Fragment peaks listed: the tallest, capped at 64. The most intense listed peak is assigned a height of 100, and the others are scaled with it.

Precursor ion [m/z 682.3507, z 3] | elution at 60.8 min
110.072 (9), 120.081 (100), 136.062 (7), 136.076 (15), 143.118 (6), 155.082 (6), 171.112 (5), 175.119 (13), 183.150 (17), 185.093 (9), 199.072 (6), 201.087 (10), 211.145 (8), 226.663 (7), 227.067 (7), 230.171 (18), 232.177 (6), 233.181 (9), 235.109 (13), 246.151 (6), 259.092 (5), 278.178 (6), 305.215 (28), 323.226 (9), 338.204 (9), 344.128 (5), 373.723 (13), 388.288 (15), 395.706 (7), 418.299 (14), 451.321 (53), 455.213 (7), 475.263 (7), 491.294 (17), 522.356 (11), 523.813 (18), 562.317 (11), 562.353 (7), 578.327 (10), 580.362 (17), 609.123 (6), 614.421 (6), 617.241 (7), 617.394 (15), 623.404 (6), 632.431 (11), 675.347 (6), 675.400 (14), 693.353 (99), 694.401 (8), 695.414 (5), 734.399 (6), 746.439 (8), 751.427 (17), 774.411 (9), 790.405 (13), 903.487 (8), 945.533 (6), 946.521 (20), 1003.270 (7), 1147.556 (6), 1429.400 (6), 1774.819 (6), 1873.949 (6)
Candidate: [TMTpro]-WSDPLEDFGNEK[TMTpro] - 99%
Elemental formula: C80[13C]14H139N17[15N]4O29
Error: -4.7 ppm
Bond coverage: 10 of 11
Protein match: Protein phosphatase 3 catalytic subunit alpha (PPP3CA, Q08209)
Taxon: Homo sapiens
Termini: one end was not made by the enzyme
Order not shown by the fragments: E6-D7
Fragment annotation:
120.081 → F immonium
183.150 → internal-PL-CO
211.145 → internal-PL
305.215 → intact tag
451.321 → y1
455.213 → internal-DPLE
491.294 → b1
562.353 → y2-H2O
578.327 → b2
580.362 → y2
675.347 → b3-H2O
693.353 → b3
694.401 → y3
734.399 → y4-NH3
751.427 → y4
790.405 → b4
903.487 → b5
1147.556 → b7

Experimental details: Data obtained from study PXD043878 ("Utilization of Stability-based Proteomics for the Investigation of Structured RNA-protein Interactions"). Origin (species): Homo sapiens. Sample conditions: strain: LNCaP; material: nuclear lysate. The proteins were cleaved with trypsin. Data were collected with HCD fragmentation on Orbitrap Exploris 480.